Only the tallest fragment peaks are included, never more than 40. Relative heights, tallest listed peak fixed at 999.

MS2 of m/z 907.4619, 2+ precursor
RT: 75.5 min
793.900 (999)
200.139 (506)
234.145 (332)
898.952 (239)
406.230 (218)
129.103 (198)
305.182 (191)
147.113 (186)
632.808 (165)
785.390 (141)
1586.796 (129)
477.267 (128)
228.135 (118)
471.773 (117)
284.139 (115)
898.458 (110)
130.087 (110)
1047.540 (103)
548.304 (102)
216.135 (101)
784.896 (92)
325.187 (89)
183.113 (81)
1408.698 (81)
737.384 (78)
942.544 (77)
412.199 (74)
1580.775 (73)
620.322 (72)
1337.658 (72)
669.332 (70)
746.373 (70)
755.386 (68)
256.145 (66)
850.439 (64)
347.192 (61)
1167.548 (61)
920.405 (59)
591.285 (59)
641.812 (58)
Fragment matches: 147.113 -> y1 +K, 234.145 -> y2 +S, 305.182 -> y3 +A, 406.230 -> y4 +T, 477.267 -> y5 +A, 548.304 -> y6 +A, 1047.540 -> y10, 1586.796 -> y14, 793.900 -> y14++, 850.439 -> y15++ +L, 228.135 -> b2 +NL, 325.187 -> b3 +P, 1167.548 -> b9, 1337.658 -> b11 +VA, 669.332 -> b11++, 1408.698 -> b12 +A, 1580.775 -> b14 +TA, 129.103 -> y1-H2O, 130.087 -> y1-NH3, 216.135 -> y2-H2O, 784.896 -> y14-H2O++, 785.390 -> y14-NH3++, 746.373 -> b13-H2O++, 200.139 -> a2, 898.458 -> precursor-H2O++, 898.952 -> precursor-NH3++, 256.145 -> internal PW-CO, 284.139 -> internal PW, 412.199 -> internal PWQ
Plausible peptides:
- NLPWQQERDVAATASK	confident, 99%
Modified residues: none | Calculated mass: 1812.9119 Da

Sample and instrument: Sample origin: Homo sapiens. Sample conditions: method: Q Exactive, LC-MS/MS. The sample was digested using trypsin. Spectra were acquired by HCD fragmentation.